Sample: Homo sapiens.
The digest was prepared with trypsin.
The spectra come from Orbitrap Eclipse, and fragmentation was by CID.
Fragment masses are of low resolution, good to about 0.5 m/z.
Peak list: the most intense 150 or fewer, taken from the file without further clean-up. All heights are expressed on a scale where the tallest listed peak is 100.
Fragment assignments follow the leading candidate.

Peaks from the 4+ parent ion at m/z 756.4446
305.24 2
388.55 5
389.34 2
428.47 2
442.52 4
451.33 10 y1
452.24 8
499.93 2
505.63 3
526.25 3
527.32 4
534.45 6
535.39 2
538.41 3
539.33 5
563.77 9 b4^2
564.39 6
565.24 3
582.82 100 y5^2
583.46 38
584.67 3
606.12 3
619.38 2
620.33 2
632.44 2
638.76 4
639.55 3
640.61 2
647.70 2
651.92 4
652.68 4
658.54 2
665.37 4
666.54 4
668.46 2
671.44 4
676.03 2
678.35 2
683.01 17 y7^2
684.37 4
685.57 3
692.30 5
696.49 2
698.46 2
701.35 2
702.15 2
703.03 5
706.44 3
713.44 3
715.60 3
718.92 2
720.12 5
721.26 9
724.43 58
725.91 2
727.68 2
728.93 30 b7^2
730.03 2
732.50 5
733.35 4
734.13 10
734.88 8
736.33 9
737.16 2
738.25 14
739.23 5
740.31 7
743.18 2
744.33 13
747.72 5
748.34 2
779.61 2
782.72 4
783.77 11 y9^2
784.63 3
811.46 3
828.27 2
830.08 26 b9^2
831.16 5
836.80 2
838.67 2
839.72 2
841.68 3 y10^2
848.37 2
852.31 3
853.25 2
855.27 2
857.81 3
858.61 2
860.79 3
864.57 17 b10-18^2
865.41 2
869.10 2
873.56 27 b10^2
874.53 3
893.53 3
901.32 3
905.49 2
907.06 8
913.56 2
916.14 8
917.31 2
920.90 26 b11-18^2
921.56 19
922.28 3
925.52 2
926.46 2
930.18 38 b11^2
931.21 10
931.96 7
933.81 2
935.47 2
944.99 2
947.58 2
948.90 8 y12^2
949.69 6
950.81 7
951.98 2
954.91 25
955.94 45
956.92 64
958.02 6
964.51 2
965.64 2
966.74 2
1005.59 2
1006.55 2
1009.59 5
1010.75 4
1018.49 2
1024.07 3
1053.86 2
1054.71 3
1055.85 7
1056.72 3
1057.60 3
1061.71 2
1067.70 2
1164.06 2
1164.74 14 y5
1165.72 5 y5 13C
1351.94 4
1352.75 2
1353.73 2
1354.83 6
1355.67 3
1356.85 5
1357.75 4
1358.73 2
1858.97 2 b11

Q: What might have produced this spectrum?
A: (+304.21)-FK(+304.21)LESQDSDSIPPSK(+304.21)K(+304.21), probability 0.99

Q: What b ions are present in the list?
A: b4, b7, b9, b10 and b11.

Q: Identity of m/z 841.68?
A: For m/z 841.68, the assignment is y10^2: the last 10 residues (DSDSIPPSKK), charge 2+.

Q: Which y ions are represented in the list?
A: y1, y5, y7, y9, y10 and y12.